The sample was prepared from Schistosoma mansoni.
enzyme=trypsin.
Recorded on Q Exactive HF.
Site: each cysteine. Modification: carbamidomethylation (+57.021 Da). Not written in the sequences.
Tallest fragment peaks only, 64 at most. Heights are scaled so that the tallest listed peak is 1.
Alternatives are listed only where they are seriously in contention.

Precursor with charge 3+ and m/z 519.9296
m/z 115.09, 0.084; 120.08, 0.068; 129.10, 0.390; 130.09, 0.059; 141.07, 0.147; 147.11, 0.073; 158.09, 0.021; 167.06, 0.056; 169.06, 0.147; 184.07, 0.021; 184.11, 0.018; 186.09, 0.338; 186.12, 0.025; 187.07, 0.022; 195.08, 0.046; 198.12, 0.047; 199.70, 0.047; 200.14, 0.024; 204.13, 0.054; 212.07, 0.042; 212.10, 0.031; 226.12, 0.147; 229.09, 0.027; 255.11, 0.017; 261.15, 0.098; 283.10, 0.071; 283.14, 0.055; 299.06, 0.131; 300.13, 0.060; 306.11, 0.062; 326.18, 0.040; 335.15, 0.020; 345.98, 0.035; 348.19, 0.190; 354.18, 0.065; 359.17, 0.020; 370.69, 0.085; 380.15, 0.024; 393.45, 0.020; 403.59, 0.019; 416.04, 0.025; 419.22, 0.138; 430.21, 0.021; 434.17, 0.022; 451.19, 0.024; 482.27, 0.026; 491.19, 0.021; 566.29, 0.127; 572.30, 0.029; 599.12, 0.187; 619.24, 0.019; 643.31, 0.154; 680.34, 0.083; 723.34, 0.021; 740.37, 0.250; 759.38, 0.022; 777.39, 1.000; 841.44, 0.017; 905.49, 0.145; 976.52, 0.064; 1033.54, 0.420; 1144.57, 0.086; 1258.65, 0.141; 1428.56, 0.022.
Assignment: ANNPQGAKPNFASGGK
Confidence in the match: 0.99
Also possible: none
Precursor error: -1.7 ppm; Explained intensity: 72%; Bonds covered: 13 of 15; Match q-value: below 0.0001; Source protein: Putative alpha-actinin (G4VB07); Location: 10-25; Observed mass: 1556.767 Da
Fragment matches: 120.08 is imm. F, 129.10 is y(1)-H2O, 130.09 is y(1)-NH3, 147.11 is y(1), 158.09 is a(2), 169.06 is b(2)-NH3, 184.11 is int NP-CO, 186.09 is b(2), 186.12 is y(2)-H2O, 198.12 is int PQ-CO, 200.14 is int AK, 204.13 is y(2), 212.10 is int NP, 226.12 is int PQ, 229.09 is int NN, 261.15 is y(3), 283.10 is b(3)-NH3, 283.14 is int PQG, 300.13 is b(3), 348.19 is y(4), 354.18 is int PQGA, 359.17 is int PNF, 380.15 is b(4)-NH3, 419.22 is y(5), 430.21 is int PNFA, 482.27 is int PQGAK, 566.29 is y(6), 572.30 is y(12)-H2O++, 680.34 is y(7), 759.38 is y(8)-H2O, 777.39 is y(8), 905.49 is y(9), 976.52 is y(10), 1033.54 is y(11), 1144.57 is y(12)-NH3, 1258.65 is y(13)